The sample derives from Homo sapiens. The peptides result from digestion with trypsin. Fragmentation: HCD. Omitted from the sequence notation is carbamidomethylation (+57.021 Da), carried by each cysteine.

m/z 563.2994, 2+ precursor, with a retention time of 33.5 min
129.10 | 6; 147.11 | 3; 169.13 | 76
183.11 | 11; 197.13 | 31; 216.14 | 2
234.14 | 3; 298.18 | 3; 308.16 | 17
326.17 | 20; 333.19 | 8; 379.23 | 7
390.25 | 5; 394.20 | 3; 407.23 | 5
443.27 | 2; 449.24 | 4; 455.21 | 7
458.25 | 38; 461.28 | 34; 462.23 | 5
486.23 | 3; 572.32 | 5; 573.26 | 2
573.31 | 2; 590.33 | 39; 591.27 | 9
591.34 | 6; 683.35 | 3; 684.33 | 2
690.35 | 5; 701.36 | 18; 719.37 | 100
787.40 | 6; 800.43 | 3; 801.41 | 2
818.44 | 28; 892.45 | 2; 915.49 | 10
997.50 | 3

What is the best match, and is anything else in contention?
[Gln->pyro-Glu]-QVPVEEARSK
Reliability: 99%

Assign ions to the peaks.
y1-H2O (129.10); y1 (147.11); internal VP-CO (169.13); a2 (183.11); internal VP (197.13); y2-H2O (216.14); y2 (234.14); b3 (308.16); internal PVE (326.17); a4 (379.23); y3 (390.25); b4 (407.23); y4-H2O (443.27); y8-H2O^2+ (449.24); internal PVEE (455.21); y8^2+ (458.25); y4 (461.28); internal EEAR (486.23); y5-H2O (572.32); y5 (590.33); y6-H2O (701.36); y6 (719.37); y7-H2O (800.43); y7-NH3 (801.41); y7 (818.44); b8 (892.45); y8 (915.49)